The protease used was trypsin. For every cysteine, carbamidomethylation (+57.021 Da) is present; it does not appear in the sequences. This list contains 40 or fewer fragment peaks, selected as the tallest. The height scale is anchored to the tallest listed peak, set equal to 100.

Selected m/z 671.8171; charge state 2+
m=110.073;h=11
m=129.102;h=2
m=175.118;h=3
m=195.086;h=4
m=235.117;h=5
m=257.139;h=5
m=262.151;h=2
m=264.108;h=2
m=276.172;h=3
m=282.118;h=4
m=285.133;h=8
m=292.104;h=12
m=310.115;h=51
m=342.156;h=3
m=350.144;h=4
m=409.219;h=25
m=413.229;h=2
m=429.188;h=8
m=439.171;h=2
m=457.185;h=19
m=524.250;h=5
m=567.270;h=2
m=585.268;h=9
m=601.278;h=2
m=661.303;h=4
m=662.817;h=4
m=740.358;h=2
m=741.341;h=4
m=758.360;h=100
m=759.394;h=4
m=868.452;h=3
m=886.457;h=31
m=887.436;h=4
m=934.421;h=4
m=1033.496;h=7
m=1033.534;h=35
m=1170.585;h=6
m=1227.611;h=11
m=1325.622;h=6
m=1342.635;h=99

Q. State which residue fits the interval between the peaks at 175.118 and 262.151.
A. A residue mass of 87.032, that of serine (S), matches the observed gap of 87.033.

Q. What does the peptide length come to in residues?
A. It contains 11 residues.

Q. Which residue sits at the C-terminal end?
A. It is arginine (R).

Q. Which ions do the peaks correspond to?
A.
175.12	y1
262.15	y2
409.22	y3
524.25	y4
661.30	y5
758.36	y6
886.46	y7
1033.53	y8
1170.59	y9
1227.61	y10
310.12	b3
457.19	b4
934.42	b8
740.36	y6-H2O
741.34	y6-NH3
868.45	y7-H2O
292.10	b3-H2O
439.17	b4-H2O
567.27	b5-H2O
282.12	a3
429.19	a4
662.82	p-H2O++
1342.64	p
257.14	HF-CO internal
276.17	FK internal
285.13	HF internal
342.16	GHF internal
413.23	HFK internal
110.07	imm H

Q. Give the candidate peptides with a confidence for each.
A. DGHFKPHDFSR
Reliability: firm, 99%

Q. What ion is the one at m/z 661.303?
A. m/z 661.303 = y5; the last 5 residues (HDFSR), charge 1+.